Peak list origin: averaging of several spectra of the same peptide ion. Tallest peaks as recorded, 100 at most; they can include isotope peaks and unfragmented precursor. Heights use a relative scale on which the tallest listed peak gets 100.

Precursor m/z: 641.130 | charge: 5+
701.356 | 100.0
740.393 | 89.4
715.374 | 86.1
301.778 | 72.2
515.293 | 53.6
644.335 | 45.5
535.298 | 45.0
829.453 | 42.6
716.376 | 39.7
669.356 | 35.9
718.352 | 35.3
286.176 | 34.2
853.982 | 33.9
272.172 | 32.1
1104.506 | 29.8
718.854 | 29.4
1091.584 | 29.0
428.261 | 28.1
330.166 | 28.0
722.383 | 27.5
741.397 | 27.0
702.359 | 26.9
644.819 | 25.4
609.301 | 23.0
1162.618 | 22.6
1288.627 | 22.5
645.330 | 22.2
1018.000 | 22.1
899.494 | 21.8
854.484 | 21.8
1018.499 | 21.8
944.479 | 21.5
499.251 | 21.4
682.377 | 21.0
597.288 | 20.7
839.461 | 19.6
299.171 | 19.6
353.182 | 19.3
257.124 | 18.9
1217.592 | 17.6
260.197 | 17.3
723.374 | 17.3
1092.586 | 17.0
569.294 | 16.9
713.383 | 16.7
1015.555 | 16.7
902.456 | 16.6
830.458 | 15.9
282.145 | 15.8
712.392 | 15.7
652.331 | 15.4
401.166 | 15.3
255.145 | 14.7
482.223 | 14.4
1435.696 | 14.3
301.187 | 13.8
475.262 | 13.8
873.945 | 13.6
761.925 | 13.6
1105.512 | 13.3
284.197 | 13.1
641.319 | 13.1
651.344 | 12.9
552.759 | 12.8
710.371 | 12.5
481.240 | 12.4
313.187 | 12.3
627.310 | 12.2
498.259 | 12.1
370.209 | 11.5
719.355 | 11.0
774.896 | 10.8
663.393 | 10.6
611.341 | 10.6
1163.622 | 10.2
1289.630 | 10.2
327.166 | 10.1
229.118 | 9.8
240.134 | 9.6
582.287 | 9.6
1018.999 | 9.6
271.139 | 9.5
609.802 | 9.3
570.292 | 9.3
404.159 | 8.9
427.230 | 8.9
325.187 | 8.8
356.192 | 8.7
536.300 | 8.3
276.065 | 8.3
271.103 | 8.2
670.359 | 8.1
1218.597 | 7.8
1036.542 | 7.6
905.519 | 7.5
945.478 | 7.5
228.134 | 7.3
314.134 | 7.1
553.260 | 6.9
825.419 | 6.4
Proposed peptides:
#1 QAVAEIGAVASGISGSGPTLFALC[Carbamidomethyl]DKPETAQR [confident]
Matched intensity: 50%; Source protein: Homoserine kinase (thrB, P00547); Residues: 247-278; Taxon: Escherichia coli
Fragment ions:
y4: 475.262
y6 +PE: 701.356
y7 +K: 829.453
y8 +D: 944.479
y9 +C[Carbamidomethyl]: 1104.506
y9^2+: 552.759
y10 +L: 1217.592
y10^2+: 609.301
y11 +A: 1288.627
y11^2+: 644.819
y12 +F: 1435.696
y12^2+: 718.352
y13^2+ +L: 774.896
y14^2+ +T: 825.419
y15^2+ +P: 873.945
y16^2+ +G: 902.456
y19^2+ +SGS: 1018.000
b3 +QAV: 299.171
b4 +A: 370.209
b5 +E: 499.251
b7 +IG: 669.356
b8 +A: 740.393
b9 +V: 839.461
b3-NH3: 282.145
b4-NH3: 353.182
b5-H2O: 481.240
b5-NH3: 482.223
b7-H2O: 651.344
b7-NH3: 652.331
b8-H2O: 722.383
b12-H2O: 1036.542
a8: 712.392
int(GAV): 228.134
int(C[Carbamidomethyl]D): 276.065
int(C[Carbamidomethyl]DK): 404.159
y9^2+ 13C: 553.260
y10^2+ 13C: 609.802
y11^2+ 13C: 645.330
b7 13C: 670.359
y6 13C: 702.359
y12^2+ 13C: 718.854
y12^2+ 13C2: 719.355
b8-H2O 13C: 723.374
b8 13C: 741.397
y7 13C: 830.458
y8 13C: 945.478
y19^2+ 13C: 1018.499
y19^2+ 13C2: 1018.999
y9 13C: 1105.512
y10 13C: 1218.597
y11 13C: 1289.630

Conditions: Sample source (organism): Escherichia coli. MS2 fragmentation method: HCD.